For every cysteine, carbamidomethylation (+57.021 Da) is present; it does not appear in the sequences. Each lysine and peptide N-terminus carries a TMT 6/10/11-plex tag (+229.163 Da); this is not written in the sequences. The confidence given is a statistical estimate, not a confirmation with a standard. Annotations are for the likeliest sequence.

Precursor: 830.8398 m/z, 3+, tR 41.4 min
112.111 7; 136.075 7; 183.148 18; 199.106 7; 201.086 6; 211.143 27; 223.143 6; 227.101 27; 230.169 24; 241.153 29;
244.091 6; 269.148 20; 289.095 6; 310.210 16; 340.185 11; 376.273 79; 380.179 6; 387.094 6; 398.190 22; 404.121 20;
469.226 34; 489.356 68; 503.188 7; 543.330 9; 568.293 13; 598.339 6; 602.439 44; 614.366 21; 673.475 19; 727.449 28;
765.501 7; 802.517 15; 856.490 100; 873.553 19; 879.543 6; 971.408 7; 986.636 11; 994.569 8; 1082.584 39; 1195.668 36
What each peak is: 183.15 (LP-CO internal), 199.11 (EP-CO internal), 201.09 (AE internal), 211.14 (LP internal), 227.10 (EP internal), 230.17 (whole tag), 310.21 (PLV internal), 340.19 (LEP internal), 376.27 (y1), 469.23 (LEPE internal), 489.36 (y2), 543.33 (b3), 602.44 (y3), 614.37 (b4), 673.48 (y4), 727.45 (b5), 802.52 (y5), 856.49 (b6), 873.55 (y6), 986.64 (y7), 1082.58 (b8), 1195.67 (b9)
Candidate: LAEALEPELPLVLAEAILK, 99%
Mods: only the fixed ones | Chemical formula: C111[13C]8H202N22[15N]2O32 | Monoisotopic mass: 2489.5126 Da | Mass error: -6.0 ppm | Matched intensity: 78% | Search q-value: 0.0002 | Neutral mass: 2489.498 Da

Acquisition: Protease: trypsin. Fragmentation by HCD.